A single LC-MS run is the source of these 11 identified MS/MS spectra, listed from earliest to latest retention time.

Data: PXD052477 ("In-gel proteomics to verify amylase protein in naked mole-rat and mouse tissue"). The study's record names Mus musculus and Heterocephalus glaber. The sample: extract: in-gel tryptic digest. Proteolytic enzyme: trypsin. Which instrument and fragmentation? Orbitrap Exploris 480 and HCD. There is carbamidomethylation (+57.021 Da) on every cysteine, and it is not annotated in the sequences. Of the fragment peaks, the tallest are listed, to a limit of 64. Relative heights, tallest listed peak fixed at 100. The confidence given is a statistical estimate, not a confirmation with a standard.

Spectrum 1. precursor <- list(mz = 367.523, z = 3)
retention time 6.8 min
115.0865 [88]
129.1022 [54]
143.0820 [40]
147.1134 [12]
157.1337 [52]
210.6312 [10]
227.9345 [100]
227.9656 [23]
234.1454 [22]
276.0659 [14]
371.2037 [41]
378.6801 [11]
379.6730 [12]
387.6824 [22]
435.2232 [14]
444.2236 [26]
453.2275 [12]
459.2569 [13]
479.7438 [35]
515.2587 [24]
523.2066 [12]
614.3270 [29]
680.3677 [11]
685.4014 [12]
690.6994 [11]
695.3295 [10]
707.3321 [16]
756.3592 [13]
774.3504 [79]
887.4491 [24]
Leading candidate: AAALCDKHSK
Match probability: 99%
Monoisotopic mass: 1099.5444 Da | Stretches of unproven order: D6-K7
Peak assignments:
ion	m/z
y1 +K	147.1134
y2 +S	234.1454
y3 +H	371.2037
y5 +DK	614.3270
y6 +C	774.3504
y6(2+)	387.6824
y7 +L	887.4491
y7(2+)	444.2236
y8(2+) +A	479.7438
y9(2+) +A	515.2587
b2 +AA	143.0820
y1-18	129.1022
y6-18(2+)	378.6801
y7-18(2+)	435.2232
a2	115.0865
internal-CD	276.0659

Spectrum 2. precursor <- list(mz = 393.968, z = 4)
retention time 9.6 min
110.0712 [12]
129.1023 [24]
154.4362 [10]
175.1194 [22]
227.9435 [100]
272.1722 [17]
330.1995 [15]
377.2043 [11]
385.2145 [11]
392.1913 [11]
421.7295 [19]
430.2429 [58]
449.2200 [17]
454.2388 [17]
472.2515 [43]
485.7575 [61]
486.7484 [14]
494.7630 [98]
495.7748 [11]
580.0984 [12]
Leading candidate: KQQSEISAAVERAR
Match probability: 85%
Monoisotopic mass: 1571.8380 Da | Stretches of unproven order: K1-Q3, E5-I6, S7-A13
Peak assignments:
ion	m/z
y1 +R	175.1194
y8(2+)	430.2429
b3 +KQQ	385.2145
b4 +S	472.2515
y8-17(2+)	421.7295
b4-18	454.2388

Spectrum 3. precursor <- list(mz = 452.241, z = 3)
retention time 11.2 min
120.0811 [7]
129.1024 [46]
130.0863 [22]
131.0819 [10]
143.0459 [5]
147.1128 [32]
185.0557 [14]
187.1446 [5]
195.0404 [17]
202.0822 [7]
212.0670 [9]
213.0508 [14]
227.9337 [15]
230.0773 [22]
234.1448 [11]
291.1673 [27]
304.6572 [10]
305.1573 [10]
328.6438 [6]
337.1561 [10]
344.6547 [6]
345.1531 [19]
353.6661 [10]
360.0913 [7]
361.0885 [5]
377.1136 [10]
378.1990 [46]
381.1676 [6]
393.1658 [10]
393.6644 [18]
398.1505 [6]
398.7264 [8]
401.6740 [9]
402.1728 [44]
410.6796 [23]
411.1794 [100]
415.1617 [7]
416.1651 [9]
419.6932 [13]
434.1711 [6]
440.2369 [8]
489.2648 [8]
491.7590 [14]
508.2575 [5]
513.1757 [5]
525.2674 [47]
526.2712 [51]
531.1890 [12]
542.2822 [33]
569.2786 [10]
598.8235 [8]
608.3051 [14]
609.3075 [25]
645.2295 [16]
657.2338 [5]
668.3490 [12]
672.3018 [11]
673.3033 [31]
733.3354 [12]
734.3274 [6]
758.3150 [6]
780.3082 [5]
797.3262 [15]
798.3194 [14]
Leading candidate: GTLTGEKVEHQR
Match probability: 90%
Monoisotopic mass: 1353.7001 Da | Stretches of unproven order: G1-T2, G5-E6, H10-R12
Peak assignments:
ion	m/z
y3 +HQR	440.2369
y4 +E	569.2786
y5 +V	668.3490
y6(2+) +K	398.7264
y8(2+) +GE	491.7590
y9(2+) +T	542.2822
y10(2+) +L	598.8235
a2	131.0819
Further peaks fit a co-eluting peptide: DNM(+15.99)FSGSK (2+, m/z 451.19): y1 147.1128, b2 230.0773, y2 234.1448, y3 291.1673, b3 377.1136, y4 378.1990, y5 525.2674, y6 672.3018

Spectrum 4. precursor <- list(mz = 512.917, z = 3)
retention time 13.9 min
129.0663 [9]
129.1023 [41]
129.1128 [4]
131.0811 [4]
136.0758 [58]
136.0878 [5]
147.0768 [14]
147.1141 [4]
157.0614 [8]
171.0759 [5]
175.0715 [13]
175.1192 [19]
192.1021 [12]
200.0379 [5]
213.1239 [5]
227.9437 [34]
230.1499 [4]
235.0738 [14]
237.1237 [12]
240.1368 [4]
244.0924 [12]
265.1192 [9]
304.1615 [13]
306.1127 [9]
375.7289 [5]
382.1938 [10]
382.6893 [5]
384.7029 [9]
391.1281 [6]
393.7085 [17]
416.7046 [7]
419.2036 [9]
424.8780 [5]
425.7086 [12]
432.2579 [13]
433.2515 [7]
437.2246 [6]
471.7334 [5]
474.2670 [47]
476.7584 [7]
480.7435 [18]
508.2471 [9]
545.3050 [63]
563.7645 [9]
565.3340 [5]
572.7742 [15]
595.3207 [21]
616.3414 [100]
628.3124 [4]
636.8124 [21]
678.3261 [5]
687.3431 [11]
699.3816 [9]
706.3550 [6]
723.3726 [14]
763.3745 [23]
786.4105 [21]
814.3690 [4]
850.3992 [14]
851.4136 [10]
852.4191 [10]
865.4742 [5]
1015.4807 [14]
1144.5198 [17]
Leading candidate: YTKEYEQYKER
Match probability: 99%
Monoisotopic mass: 1535.7256 Da | Stretches of unproven order: none
Peak assignments:
ion	m/z
y1 +R	175.1192
y2 +E	304.1615
y3 +K	432.2579
y4 +Y	595.3207
y5 +Q	723.3726
y6 +E	852.4191
y7 +Y	1015.4807
y7(2+)	508.2471
y8 +E	1144.5198
y8(2+)	572.7742
y9(2+) +K	636.8124
y9(3+)	424.8780
y10(2+) +T	687.3431
b2 +YT	265.1192
b6	814.3690
y5-17	706.3550
y8-18(2+)	563.7645
y9-17(2+)	628.3124
y10-18(2+)	678.3261
a2	237.1237
imm. R	129.1128
imm. Y	136.0758
Further peaks fit a co-eluting peptide: SSSM(+15.99)AAGLER (2+, m/z 512.74): b2 175.0715, y4 474.2670, y5 545.3050, y6 616.3414, y7 763.3745

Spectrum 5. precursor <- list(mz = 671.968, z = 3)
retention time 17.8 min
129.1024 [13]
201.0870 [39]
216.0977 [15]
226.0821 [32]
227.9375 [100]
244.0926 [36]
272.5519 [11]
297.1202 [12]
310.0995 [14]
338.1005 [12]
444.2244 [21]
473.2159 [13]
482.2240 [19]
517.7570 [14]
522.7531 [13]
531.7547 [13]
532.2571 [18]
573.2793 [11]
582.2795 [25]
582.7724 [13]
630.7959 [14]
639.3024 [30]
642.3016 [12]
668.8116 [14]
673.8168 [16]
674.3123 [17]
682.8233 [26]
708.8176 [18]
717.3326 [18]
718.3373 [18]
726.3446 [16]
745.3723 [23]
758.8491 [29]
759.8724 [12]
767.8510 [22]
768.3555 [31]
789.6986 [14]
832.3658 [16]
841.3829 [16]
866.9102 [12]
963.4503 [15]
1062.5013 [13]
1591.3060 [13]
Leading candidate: M(+15.99)TRKPDSMVTNSSTENEA
Match probability: 85%
Other candidates: MTRKPDSM(+15.99)VTNSSTENEA, 5%
Monoisotopic mass: 2012.8779 Da | Stretches of unproven order: M1-D6, S7-M8, T14-E15, N16-A18
Peak assignments, taking the likeliest candidate:
ion	m/z
b6	745.3723
b8 +SM	963.4503
b8(2+)	482.2240
b9 +V	1062.5013
b9(2+)	531.7547
b10(2+) +T	582.2795
b11(2+) +N	639.3024
b12(2+) +S	682.8233
b13(2+) +S	726.3446
b15(2+) +TE	841.3829
y2-18	201.0870
b8-18(2+)	473.2159
b9-18(2+)	522.7531
b10-18(2+)	573.2793
b11-17(2+)	630.7959
b12-18(2+)	673.8168
b12-17(2+)	674.3123
b13-18(2+)	717.3326
b14-18(2+)	767.8510
b14-17(2+)	768.3555
b15-18(2+)	832.3658
internal-TN	216.0977
internal-EN-18	226.0821
internal-EN	244.0926

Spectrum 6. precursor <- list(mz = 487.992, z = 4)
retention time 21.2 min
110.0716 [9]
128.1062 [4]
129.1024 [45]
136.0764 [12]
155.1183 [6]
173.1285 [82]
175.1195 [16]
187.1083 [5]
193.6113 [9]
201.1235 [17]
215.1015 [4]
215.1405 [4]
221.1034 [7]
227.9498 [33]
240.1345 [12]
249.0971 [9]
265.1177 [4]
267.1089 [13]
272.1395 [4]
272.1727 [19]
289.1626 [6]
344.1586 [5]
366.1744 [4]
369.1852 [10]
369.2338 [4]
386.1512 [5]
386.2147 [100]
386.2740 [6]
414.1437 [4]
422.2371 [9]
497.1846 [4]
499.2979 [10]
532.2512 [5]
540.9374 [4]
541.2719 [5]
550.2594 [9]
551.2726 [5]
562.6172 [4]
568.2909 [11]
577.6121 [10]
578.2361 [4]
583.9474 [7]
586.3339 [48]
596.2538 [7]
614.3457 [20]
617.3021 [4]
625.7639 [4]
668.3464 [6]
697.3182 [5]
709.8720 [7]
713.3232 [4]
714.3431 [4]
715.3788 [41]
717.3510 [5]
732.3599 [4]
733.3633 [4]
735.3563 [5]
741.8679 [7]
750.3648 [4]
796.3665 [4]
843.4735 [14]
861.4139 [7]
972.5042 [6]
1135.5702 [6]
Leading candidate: TVEHM(+15.99)TVYEKESIPNR
Match probability: 99%
Monoisotopic mass: 1947.9360 Da | Stretches of unproven order: T1-V2, E3-H4, T6-V7
Peak assignments:
ion	m/z
y1 +R	175.1195
y2 +N	289.1626
y3 +P	386.2147
y3(2+)	193.6113
y4 +I	499.2979
y5 +S	586.3339
y6 +E	715.3788
y7 +K	843.4735
y7(2+)	422.2371
y8 +E	972.5042
y9 +Y	1135.5702
y9(2+)	568.2909
y11(2+) +TV	668.3464
y12(2+) +M(+15.99)	741.8679
b2 +TV	201.1235
y2-17	272.1395
y3-17	369.1852
y12-64(2+)	709.8720
y12-17(2+)	733.3633
b5-64	550.2594
b5-18	596.2538
b7-18	796.3665
a2	173.1285
internal-EH-18	249.0971
internal-EH	267.1089
internal-VEH	366.1744
internal-HM(+15.99)T	386.1512
internal-EHM(+15.99)	414.1437
imm. H	110.0716
imm. Y	136.0764

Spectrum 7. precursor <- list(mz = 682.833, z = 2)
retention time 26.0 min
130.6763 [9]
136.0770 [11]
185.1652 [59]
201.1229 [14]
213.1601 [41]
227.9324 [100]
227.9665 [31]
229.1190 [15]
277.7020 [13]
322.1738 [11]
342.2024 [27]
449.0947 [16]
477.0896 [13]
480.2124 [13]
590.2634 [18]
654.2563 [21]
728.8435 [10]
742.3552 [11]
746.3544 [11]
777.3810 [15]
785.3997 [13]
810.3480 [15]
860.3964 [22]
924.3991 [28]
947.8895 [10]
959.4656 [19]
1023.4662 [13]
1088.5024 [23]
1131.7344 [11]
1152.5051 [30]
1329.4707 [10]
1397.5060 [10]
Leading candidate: IVEVNGICM(+15.99)EGK
Match probability: 90%
Monoisotopic mass: 1363.6476 Da | Stretches of unproven order: I1-V2, G6-C8, M9-K12
Peak assignments:
ion	m/z
y4	480.2124
y7 +GIC	810.3480
y8 +N	924.3991
y9 +V	1023.4662
y10 +E	1152.5051
b2 +IV	213.1601
b3 +E	342.2024
y7-64	746.3544
y8-64	860.3964
y9-64	959.4656
y10-64	1088.5024
a2	185.1652

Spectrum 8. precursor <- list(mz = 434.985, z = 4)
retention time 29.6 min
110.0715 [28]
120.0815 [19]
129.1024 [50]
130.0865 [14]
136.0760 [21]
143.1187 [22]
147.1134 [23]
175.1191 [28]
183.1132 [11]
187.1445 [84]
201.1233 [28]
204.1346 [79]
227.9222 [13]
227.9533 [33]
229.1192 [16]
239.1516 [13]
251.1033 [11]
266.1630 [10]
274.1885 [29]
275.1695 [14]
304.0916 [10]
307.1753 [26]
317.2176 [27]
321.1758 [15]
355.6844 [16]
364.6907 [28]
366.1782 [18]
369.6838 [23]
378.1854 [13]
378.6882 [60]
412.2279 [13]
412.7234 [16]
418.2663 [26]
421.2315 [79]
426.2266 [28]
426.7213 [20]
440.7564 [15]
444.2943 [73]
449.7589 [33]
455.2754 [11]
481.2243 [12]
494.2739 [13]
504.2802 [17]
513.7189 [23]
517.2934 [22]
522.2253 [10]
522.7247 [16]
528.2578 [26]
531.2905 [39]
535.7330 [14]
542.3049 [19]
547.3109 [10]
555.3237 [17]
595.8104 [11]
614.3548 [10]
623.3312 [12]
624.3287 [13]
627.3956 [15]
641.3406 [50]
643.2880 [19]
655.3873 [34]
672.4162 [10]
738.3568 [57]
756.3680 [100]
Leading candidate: VRQASLKDYEETIGK
Match probability: 99%
Monoisotopic mass: 1735.9105 Da | Stretches of unproven order: V1-A4, K7-D8
Peak assignments:
ion	m/z
y1 +K	147.1134
y2 +G	204.1346
y3 +I	317.2176
y4 +T	418.2663
y5 +E	547.3109
b4	455.2754
b5 +S	542.3049
b6 +L	655.3873
b8(2+) +KD	449.7589
b9(2+) +Y	531.2905
b10(2+) +E	595.8104
y1-18	129.1024
y1-17	130.0865
y4-17(2+)	201.1233
b2-17	239.1516
b8-18(2+)	440.7564
a6	627.3956
imm. Y	136.0760

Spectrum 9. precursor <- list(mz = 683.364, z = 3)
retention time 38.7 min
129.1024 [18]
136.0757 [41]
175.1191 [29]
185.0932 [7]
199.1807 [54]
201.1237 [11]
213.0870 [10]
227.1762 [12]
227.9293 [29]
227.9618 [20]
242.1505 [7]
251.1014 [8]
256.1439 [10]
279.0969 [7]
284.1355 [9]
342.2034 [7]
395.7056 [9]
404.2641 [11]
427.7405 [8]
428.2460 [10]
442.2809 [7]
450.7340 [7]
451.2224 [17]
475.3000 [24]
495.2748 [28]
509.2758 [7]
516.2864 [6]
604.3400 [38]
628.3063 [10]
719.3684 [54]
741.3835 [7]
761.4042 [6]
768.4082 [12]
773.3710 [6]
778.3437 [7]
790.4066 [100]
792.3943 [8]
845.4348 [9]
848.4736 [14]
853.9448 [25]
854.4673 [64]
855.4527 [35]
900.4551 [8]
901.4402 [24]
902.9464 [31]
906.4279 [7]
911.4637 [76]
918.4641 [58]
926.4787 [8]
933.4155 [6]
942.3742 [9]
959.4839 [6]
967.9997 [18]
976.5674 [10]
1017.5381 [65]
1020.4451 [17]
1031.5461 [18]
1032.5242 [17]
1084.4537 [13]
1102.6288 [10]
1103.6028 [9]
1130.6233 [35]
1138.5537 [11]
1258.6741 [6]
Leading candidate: LIDLRNEYLQADEATKR
Match probability: 99%
Monoisotopic mass: 2047.0698 Da | Stretches of unproven order: L4-E7, T15-K16
Peak assignments:
ion	m/z
y1 +R	175.1191
y3 +TK	404.2641
y4 +A	475.3000
y5 +E	604.3400
y6 +D	719.3684
y7 +A	790.4066
y7(2+)	395.7056
y8 +Q	918.4641
y9 +L	1031.5461
y14(2+)	853.9448
y15(2+) +D	911.4637
y16(2+) +I	967.9997
b2 +LI	227.1762
b3 +D	342.2034
b7	854.4673
b7(2+)	427.7405
b8 +Y	1017.5381
b8(2+)	509.2758
b9 +L	1130.6233
b10 +Q	1258.6741
y7-17	773.3710
y8-18	900.4551
y8-17	901.4402
y8-18(2+)	450.7340
y8-17(2+)	451.2224
y14-17(2+)	845.4348
y15-17(2+)	902.9464
y16-17(2+)	959.4839
a2	199.1807
a9	1102.6288
internal-LQ	242.1505
imm. Y	136.0757

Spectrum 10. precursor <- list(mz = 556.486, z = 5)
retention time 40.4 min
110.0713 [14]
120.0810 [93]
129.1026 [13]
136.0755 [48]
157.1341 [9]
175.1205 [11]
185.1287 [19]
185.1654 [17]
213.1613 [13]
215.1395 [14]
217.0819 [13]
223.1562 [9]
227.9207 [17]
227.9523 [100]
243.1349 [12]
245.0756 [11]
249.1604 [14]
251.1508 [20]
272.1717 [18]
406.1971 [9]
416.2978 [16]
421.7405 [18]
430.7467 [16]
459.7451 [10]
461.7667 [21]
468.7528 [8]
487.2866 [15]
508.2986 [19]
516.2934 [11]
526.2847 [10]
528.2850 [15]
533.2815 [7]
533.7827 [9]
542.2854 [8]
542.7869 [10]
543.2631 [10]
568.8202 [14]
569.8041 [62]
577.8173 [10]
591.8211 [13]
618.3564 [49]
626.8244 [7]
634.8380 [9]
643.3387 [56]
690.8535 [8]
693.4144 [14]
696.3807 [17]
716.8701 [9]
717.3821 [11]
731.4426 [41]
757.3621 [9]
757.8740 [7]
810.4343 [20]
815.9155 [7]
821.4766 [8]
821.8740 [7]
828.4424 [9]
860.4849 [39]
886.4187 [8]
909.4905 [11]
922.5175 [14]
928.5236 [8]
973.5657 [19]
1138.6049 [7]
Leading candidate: HLSVKEGQGFVSEDEYLEISDIKR
Match probability: 99%
Monoisotopic mass: 2777.3872 Da | Stretches of unproven order: H1-L2, S3-G9, S12-E13, S20-D21, I22-K23
Peak assignments:
ion	m/z
y1 +R	175.1205
y3 +IK	416.2978
y5 +SD	618.3564
y6 +I	731.4426
y7 +E	860.4849
y7(2+)	430.7467
y8 +L	973.5657
y8(2+)	487.2866
y9(2+) +Y	568.8202
y11(2+) +DE	690.8535
b2 +HL	251.1508
b9(2+)	468.7528
b10(2+) +F	542.2854
b11(2+) +V	591.8211
b14(2+) +SED	757.3621
y7-18(2+)	421.7405
b9-18(2+)	459.7451
b10-18(2+)	533.2815
b12-17(2+)	626.8244
a2	223.1562
internal-LE-28	215.1395
internal-SE	217.0819
internal-LE	243.1349
internal-ED	245.0756
internal-EYL	406.1971
imm. H	110.0713
imm. F	120.0810
imm. Y	136.0755
b10-18(2+) iso1	533.7827
b10(2+) iso1	542.7869

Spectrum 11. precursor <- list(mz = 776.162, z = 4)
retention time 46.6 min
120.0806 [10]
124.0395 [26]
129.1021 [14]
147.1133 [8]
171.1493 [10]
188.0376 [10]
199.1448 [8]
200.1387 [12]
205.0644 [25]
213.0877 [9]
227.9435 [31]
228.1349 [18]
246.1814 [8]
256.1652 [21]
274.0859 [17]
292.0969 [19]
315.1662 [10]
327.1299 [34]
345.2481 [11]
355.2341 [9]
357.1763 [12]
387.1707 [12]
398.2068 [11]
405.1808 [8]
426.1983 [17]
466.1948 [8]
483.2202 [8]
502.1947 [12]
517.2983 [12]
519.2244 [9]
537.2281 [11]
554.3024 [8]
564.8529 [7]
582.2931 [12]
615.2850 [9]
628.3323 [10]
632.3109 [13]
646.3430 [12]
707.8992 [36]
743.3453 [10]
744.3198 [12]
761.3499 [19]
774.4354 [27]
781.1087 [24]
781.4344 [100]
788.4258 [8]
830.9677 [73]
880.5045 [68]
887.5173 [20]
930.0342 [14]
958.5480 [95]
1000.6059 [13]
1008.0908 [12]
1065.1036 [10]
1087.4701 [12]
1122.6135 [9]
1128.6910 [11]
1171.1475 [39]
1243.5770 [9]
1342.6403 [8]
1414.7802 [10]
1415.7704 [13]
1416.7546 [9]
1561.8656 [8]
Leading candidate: GM(+15.99)SLNLEPDNVGVVVFGNDKLIKEGDVVK
Match probability: 99%
Monoisotopic mass: 3100.6115 Da | Stretches of unproven order: G1-M2, G17-D19, G25-D26
Peak assignments:
ion	m/z
y1 +K	147.1133
y2 +V	246.1814
y3 +V	345.2481
y5 +GD	517.2983
y6 +E	646.3430
y7 +K	774.4354
y8 +I	887.5173
y9 +L	1000.6059
y10 +K	1128.6910
y10(2+)	564.8529
y13 +GND	1414.7802
y13(2+)	707.8992
y14 +F	1561.8656
y14(2+)	781.4344
y15(2+) +V	830.9677
y16(2+) +V	880.5045
y17(2+) +V	930.0342
y18(2+) +G	958.5480
y19(2+) +V	1008.0908
y20(2+) +N	1065.1036
y21(2+) +D	1122.6135
y22(2+) +P	1171.1475
y22(3+)	781.1087
b2 +GM(+15.99)	205.0644
b3 +S	292.0969
b4 +L	405.1808
b5 +N	519.2244
b6 +L	632.3109
b7 +E	761.3499
b10 +PDN	1087.4701
b12 +VG	1243.5770
b13 +V	1342.6403
y1-18	129.1021
y6-18	628.3323
y6-17(2+)	315.1662
b3-18	274.0859
b4-18	387.1707
b5-17	502.1947
b6-17	615.2850
b7-18	743.3453
b7-17	744.3198
internal-VV-28	171.1493
internal-VV	199.1448
internal-LN-28	200.1387
internal-PD	213.0877
internal-LN	228.1349
internal-VGV	256.1652
internal-PDN	327.1299
internal-VGVV	355.2341
internal-NLE	357.1763
internal-PDNV	426.1983
internal-PDNVG	483.2202
internal-PDNVGV	582.2931
imm. F	120.0806